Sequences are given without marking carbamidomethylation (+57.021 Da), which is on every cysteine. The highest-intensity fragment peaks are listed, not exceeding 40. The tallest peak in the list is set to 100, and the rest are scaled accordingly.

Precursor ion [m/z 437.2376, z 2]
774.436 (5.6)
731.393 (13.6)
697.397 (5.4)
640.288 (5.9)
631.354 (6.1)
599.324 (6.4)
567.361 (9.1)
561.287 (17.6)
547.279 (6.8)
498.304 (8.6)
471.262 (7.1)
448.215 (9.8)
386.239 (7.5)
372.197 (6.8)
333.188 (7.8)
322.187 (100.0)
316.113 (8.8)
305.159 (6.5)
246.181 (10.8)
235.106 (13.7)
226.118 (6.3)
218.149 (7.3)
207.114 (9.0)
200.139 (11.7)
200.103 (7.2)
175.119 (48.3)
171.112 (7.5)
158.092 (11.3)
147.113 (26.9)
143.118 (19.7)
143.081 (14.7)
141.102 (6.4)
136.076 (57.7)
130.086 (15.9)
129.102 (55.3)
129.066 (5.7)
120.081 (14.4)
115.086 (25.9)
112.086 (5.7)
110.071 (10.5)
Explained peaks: a2 115.086, y1-H2O 129.102, y1-NH3 130.086, b2 143.081, y1 147.113, b3 200.103, y2 246.181, int AED 316.113, y5 561.287, y7 731.393
First choice: AAGIAEDVK
Match probability: 0.99
Not ruled out: none
Modified residues: none | Elemental formula: C37H64N10O14 | Monoisotopic mass: 872.4603 Da | Error: +0.3 ppm | Explained intensity: 31% | Bonds covered: 5 of 8 | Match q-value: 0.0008 | Observed mass: 872.461 Da | Peptide ends: one end was not made by the enzyme

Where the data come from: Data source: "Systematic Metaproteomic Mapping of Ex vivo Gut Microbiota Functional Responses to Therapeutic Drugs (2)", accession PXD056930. Experimental condition: organism: human gut metagenome; material: feces (ex vivo cultured gut microbiota). Digestion was done with trypsin. Note that the data were acquired on Orbitrap Exploris 480 with HCD fragmentation.